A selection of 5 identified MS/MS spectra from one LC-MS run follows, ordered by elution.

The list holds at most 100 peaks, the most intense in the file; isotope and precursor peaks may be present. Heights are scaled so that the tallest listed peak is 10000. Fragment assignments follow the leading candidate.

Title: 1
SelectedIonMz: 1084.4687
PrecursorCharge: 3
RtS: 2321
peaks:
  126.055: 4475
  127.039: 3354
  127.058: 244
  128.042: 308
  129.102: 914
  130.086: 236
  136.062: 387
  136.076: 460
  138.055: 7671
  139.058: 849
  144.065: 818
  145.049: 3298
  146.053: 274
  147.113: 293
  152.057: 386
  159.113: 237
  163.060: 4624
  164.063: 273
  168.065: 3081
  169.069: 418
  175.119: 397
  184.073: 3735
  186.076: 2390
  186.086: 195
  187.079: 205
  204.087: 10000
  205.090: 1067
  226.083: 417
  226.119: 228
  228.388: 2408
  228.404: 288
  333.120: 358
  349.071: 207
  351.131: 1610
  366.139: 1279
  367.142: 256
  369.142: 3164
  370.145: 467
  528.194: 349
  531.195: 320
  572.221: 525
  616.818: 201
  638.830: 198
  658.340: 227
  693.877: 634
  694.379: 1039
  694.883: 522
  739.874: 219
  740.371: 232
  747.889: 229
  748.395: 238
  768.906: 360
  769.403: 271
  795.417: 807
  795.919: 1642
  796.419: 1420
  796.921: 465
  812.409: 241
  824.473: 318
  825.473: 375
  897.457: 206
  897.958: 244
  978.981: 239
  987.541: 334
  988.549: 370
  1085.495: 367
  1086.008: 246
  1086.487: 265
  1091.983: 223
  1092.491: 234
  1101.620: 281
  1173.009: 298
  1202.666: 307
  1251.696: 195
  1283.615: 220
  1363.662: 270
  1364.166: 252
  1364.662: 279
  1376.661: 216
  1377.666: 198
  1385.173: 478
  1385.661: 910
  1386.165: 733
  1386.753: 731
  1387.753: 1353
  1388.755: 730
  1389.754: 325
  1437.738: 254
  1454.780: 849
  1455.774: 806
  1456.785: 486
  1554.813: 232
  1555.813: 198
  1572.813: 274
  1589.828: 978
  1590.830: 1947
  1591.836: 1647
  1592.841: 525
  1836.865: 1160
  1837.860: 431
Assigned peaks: 175.12 y(1); 824.47 y(7); 987.54 y(8); 186.09 b(2); 138.06 ox HexNAc fragment; 144.07 ox HexNAc fragment; 168.07 ox HexNAc-2H2O; 186.08 ox HexNAc-H2O; 204.09 ox HexNAc; 366.14 ox HexHexNAc; 528.19 ox Hex2HexNAc; 693.88 Y0 2+; 795.42 Y1 2+; 1386.75 Y0; 1589.83 Y1; 136.08 imm. Y; 139.06 ox HexNAc fragment isotope; 169.07 ox HexNAc-2H2O isotope; 187.08 ox HexNAc-H2O isotope; 205.09 ox HexNAc isotope; 367.14 ox HexHexNAc isotope; 694.38 Y0 2+ isotope; 694.88 Y0 2+ 2nd isotope; 988.55 y(8) isotope
Putative IDs:
#1 N[Glycan:HexNAc2Hex9]ATLYSALQLHR (fairly high, 90%)

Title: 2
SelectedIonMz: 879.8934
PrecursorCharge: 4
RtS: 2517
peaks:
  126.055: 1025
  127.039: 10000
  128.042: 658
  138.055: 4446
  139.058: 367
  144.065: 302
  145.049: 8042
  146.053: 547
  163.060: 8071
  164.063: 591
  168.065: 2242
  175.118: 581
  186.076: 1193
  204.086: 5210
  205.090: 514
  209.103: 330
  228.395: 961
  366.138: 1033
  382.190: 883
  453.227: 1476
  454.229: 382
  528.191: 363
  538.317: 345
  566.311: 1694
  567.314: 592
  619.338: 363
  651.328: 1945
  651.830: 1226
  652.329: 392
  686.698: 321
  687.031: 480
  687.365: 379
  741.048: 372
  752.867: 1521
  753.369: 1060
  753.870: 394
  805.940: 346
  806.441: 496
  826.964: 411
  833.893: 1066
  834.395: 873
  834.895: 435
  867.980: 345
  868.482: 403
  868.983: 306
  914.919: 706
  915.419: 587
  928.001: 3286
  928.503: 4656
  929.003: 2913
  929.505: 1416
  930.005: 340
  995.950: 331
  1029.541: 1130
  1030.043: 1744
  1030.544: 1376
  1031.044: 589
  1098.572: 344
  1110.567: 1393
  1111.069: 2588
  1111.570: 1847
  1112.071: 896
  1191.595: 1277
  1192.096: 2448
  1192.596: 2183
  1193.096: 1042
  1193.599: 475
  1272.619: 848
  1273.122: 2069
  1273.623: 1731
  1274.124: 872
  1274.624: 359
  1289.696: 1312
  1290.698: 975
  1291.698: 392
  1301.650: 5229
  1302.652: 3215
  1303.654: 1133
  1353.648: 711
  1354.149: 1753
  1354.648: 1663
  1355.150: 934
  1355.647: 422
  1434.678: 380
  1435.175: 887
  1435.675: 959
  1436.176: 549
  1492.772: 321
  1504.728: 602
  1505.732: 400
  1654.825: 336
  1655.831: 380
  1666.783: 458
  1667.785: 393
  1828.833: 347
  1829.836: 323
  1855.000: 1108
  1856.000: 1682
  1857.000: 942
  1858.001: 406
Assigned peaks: 175.12 y(1); 382.19 b(3); 453.23 b(4); 566.31 b(5); 538.32 a(5); 138.06 ox HexNAc fragment; 144.07 ox HexNAc fragment; 168.07 ox HexNAc-2H2O; 186.08 ox HexNAc-H2O; 204.09 ox HexNAc; 366.14 ox HexHexNAc; 528.19 ox Hex2HexNAc; 686.70 Y2 3+; 928.00 Y1 2+; 1029.54 Y2 2+; 1110.57 Y3 2+; 1191.60 Y4 2+; 1272.62 Y5 2+; 1855.00 Y1; 139.06 ox HexNAc fragment isotope; 205.09 ox HexNAc isotope; 454.23 b(4) isotope; 567.31 b(5) isotope; 687.03 Y2 3+ isotope; 687.37 Y2 3+ 2nd isotope; 928.50 Y1 2+ isotope; 929.00 Y1 2+ 2nd isotope; 929.51 Y1 2+ 3rd isotope; 1030.04 Y2 2+ isotope; 1030.54 Y2 2+ 2nd isotope; 1031.04 Y2 2+ 3rd isotope; 1111.07 Y3 2+ isotope; 1111.57 Y3 2+ 2nd isotope; 1112.07 Y3 2+ 3rd isotope; 1192.10 Y4 2+ isotope; 1192.60 Y4 2+ 2nd isotope; 1193.10 Y4 2+ 3rd isotope; 1273.12 Y5 2+ isotope; 1273.62 Y5 2+ 2nd isotope; 1274.12 Y5 2+ 3rd isotope; 1856.00 Y1 isotope; 1857.00 Y1 2nd isotope; 1858.00 Y1 3rd isotope
Putative IDs:
#1 MLHALPHIN[Glycan:HexNAc2Hex9]VTLHR (fairly high, 90%)

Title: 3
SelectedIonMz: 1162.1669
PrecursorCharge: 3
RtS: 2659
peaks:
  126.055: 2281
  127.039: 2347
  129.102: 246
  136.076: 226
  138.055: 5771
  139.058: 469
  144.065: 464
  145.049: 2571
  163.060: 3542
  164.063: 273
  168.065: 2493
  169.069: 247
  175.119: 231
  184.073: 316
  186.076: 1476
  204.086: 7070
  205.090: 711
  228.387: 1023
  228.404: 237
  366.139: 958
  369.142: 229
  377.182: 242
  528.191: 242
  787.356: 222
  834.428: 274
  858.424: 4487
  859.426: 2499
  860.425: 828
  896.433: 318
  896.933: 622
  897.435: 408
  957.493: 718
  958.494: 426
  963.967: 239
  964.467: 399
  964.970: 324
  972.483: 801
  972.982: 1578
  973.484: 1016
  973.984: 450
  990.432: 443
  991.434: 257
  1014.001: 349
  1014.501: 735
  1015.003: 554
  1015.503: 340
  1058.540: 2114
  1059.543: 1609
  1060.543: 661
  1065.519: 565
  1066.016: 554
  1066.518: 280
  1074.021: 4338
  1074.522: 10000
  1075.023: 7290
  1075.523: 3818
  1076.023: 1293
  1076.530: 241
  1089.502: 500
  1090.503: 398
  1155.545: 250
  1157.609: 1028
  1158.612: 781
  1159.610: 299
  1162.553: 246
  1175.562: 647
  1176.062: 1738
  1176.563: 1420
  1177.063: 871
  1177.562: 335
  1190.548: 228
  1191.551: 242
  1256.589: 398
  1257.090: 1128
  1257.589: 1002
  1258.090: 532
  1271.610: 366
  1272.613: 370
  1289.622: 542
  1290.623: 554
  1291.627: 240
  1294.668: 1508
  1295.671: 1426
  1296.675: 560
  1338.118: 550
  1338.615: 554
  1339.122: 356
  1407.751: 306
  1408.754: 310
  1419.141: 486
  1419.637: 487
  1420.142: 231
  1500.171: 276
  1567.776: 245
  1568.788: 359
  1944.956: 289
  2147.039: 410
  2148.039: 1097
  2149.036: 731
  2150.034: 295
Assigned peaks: 175.12 y(1); 858.42 y(8); 957.49 y(9); 1058.54 y(10); 1157.61 y(11); 1294.67 y(12); 1407.75 y(13); 1567.78 y(14); 377.18 b(3); 787.36 b(6); 138.06 ox HexNAc fragment; 144.07 ox HexNAc fragment; 168.07 ox HexNAc-2H2O; 186.08 ox HexNAc-H2O; 204.09 ox HexNAc; 366.14 ox HexHexNAc; 528.19 ox Hex2HexNAc; 972.48 Y0 2+; 1074.02 Y1 2+; 1175.56 Y2 2+; 1256.59 Y3 2+; 2147.04 Y1; 136.08 imm. Y; 139.06 ox HexNAc fragment isotope; 169.07 ox HexNAc-2H2O isotope; 205.09 ox HexNAc isotope; 859.43 y(8) isotope; 860.43 y(8) 2nd isotope; 958.49 y(9) isotope; 972.98 Y0 2+ isotope; 973.48 Y0 2+ 2nd isotope; 973.98 Y0 2+ 3rd isotope; 1059.54 y(10) isotope; 1060.54 y(10) 2nd isotope; 1074.52 Y1 2+ isotope; 1075.02 Y1 2+ 2nd isotope; 1075.52 Y1 2+ 3rd isotope; 1158.61 y(11) isotope; 1159.61 y(11) 2nd isotope; 1176.06 Y2 2+ isotope; 1176.56 Y2 2+ 2nd isotope; 1177.06 Y2 2+ 3rd isotope; 1257.09 Y3 2+ isotope; 1257.59 Y3 2+ 2nd isotope; 1258.09 Y3 2+ 3rd isotope; 1295.67 y(12) isotope; 1296.68 y(12) 2nd isotope; 1408.75 y(13) isotope; 1568.79 y(14) isotope
Putative IDs:
#1 YN[Glycan:HexNAc2Hex7]VC[Carbamidomethyl]IHVTVPGAAVQC[Carbamidomethyl]R (fairly high, 90%)

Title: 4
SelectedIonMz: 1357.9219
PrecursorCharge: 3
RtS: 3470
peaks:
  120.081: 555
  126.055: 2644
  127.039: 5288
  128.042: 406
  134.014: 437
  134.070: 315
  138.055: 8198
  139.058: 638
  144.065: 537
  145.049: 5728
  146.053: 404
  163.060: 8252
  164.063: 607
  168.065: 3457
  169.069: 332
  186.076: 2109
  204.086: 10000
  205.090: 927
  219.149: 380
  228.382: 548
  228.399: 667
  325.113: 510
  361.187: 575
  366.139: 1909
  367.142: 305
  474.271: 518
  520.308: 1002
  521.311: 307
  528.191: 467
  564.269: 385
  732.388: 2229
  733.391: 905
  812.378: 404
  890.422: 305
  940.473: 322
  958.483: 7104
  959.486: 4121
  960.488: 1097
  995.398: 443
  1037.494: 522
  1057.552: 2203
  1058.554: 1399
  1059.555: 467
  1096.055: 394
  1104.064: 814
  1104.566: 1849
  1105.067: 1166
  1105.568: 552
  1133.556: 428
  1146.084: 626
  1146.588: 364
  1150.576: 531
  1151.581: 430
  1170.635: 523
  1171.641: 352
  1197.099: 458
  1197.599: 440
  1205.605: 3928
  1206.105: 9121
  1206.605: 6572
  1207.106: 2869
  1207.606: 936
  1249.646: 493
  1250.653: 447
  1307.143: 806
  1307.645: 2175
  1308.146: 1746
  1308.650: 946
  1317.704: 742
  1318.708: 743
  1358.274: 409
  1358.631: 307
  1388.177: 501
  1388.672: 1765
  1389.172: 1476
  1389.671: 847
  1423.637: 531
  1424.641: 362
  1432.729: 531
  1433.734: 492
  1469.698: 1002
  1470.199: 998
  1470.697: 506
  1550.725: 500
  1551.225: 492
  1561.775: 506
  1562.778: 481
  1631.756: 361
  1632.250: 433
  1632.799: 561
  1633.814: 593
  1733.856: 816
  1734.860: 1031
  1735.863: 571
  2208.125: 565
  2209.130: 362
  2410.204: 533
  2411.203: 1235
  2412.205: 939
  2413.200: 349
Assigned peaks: 520.31 y(5); 732.39 y(7); 958.48 y(9); 1057.55 y(10); 1170.64 y(11); 1317.70 y(12); 1432.73 y(13); 1561.78 y(14); 1632.80 y(15); 1733.86 y(16); 361.19 b(3); 474.27 b(4); 890.42 b(8); 1037.49 b(9); 1150.58 b(10); 1249.65 b(11); 940.47 y(9)-H2O; 1133.56 b(10)-NH3; 219.15 a(2); 138.06 ox HexNAc fragment; 144.07 ox HexNAc fragment; 168.07 ox HexNAc-2H2O; 186.08 ox HexNAc-H2O; 204.09 ox HexNAc; 366.14 ox HexHexNAc; 528.19 ox Hex2HexNAc; 1104.06 Y0 2+; 1205.61 Y1 2+; 1307.14 Y2 2+; 1388.18 Y3 2+; 2410.20 Y1; 120.08 imm. F; 139.06 ox HexNAc fragment isotope; 169.07 ox HexNAc-2H2O isotope; 205.09 ox HexNAc isotope; 367.14 ox HexHexNAc isotope; 521.31 y(5) isotope; 733.39 y(7) isotope; 959.49 y(9) isotope; 960.49 y(9) 2nd isotope; 1058.55 y(10) isotope; 1059.56 y(10) 2nd isotope; 1104.57 Y0 2+ isotope; 1105.07 Y0 2+ 2nd isotope; 1105.57 Y0 2+ 3rd isotope; 1151.58 b(10) isotope; 1171.64 y(11) isotope; 1206.11 Y1 2+ isotope; 1206.61 Y1 2+ 2nd isotope; 1207.11 Y1 2+ 3rd isotope; 1250.65 b(11) isotope; 1307.65 Y2 2+ isotope; 1308.15 Y2 2+ 2nd isotope; 1308.65 Y2 2+ 3rd isotope; 1318.71 y(12) isotope; 1433.73 y(13) isotope; 1562.78 y(14) isotope; 1633.81 y(15) isotope; 1734.86 y(16) isotope; 1735.86 y(16) 2nd isotope; 2411.20 Y1 isotope; 2412.21 Y1 2nd isotope; 2413.20 Y1 3rd isotope
Putative IDs:
#1 FVN[Glycan:HexNAc2Hex9]ITAEDFIVPEPDGTSKK (fairly high, 90%)

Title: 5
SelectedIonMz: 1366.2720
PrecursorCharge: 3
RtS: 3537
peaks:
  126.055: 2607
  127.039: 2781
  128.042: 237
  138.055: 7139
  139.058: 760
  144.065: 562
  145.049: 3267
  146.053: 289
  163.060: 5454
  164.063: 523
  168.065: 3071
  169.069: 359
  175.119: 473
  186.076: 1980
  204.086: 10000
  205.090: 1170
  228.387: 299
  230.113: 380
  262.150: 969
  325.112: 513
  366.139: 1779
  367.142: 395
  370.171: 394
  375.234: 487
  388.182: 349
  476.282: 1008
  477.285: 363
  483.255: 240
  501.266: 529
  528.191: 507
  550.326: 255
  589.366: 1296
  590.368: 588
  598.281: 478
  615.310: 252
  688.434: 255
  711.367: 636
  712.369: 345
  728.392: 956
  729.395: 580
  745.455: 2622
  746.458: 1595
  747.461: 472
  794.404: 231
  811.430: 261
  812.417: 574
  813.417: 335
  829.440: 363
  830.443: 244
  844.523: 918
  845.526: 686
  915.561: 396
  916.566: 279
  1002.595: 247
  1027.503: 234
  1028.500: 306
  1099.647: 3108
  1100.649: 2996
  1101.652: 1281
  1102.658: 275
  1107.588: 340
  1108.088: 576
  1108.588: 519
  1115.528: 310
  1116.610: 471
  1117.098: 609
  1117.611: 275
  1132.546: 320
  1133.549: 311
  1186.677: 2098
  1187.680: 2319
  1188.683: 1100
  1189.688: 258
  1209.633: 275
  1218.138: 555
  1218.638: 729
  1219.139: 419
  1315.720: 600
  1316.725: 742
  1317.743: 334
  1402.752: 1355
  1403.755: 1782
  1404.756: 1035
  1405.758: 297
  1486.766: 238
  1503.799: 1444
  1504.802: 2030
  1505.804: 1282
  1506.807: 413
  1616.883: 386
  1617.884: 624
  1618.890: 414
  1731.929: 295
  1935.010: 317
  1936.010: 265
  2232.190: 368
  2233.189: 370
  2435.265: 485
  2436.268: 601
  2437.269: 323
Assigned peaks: 175.12 y(1); 262.15 y(2); 375.23 y(3); 476.28 y(4); 589.37 y(5); 688.43 y(6); 745.46 y(7); 844.52 y(8); 915.56 y(9); 1002.60 y(10); 1099.65 y(11); 550.33 y(11) 2+; 1186.68 y(12); 1315.72 y(13); 1402.75 y(14); 1503.80 y(15); 1616.88 y(16); 388.18 b(4); 501.27 b(5); 615.31 b(6); 728.39 b(7); 829.44 b(8); 1132.55 b(11); 370.17 b(4)-H2O; 483.26 b(5)-H2O; 598.28 b(6)-NH3; 711.37 b(7)-NH3; 811.43 b(8)-H2O; 812.42 b(8)-NH3; 1027.50 b(10)-H2O; 1115.53 b(11)-NH3; 138.06 ox HexNAc fragment; 144.07 ox HexNAc fragment; 168.07 ox HexNAc-2H2O; 186.08 ox HexNAc-H2O; 204.09 ox HexNAc; 366.14 ox HexHexNAc; 528.19 ox Hex2HexNAc; 230.11 int TQ; 139.06 ox HexNAc fragment isotope; 169.07 ox HexNAc-2H2O isotope; 205.09 ox HexNAc isotope; 367.14 ox HexHexNAc isotope; 477.29 y(4) isotope; 590.37 y(5) isotope; 712.37 b(7)-NH3 isotope; 729.40 b(7) isotope; 746.46 y(7) isotope; 747.46 y(7) 2nd isotope; 813.42 b(8)-NH3 isotope; 830.44 b(8) isotope; 845.53 y(8) isotope; 916.57 y(9) isotope; 1028.50 b(10)-H2O isotope; 1100.65 y(11) isotope; 1101.65 y(11) 2nd isotope; 1102.66 y(11) 3rd isotope; 1133.55 b(11) isotope; 1187.68 y(12) isotope; 1188.68 y(12) 2nd isotope; 1189.69 y(12) 3rd isotope; 1316.73 y(13) isotope; 1403.76 y(14) isotope; 1404.76 y(14) 2nd isotope; 1405.76 y(14) 3rd isotope; 1504.80 y(15) isotope; 1505.80 y(15) 2nd isotope; 1506.81 y(15) 3rd isotope; 1617.88 y(16) isotope; 1618.89 y(16) 2nd isotope
Putative IDs:
#1 SATQLN[Glycan:HexNAc2Hex9]LTSESPSAVGVLTLSR at M+1 (fairly high, 90%)

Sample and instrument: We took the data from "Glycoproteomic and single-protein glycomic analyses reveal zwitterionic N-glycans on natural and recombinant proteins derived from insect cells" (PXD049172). The study covers Spodoptera frugiperda and Trichoplusia ni. Qualitative glycoproteomic survey of the native N-glycoproteome of insect cell lines used for recombinant protein production, looking for non-human glycan features such as phosphorylcholine and glucuronic acid. Whole-cell tryptic digests were enriched for glycopeptides by ion-pairing HILIC, and individual fractions were analysed by LC-MS/MS. These runs are fractions of a single pooled Sf9 sample. Digestion protease: trypsin. The spectra were recorded on Orbitrap Exploris 480.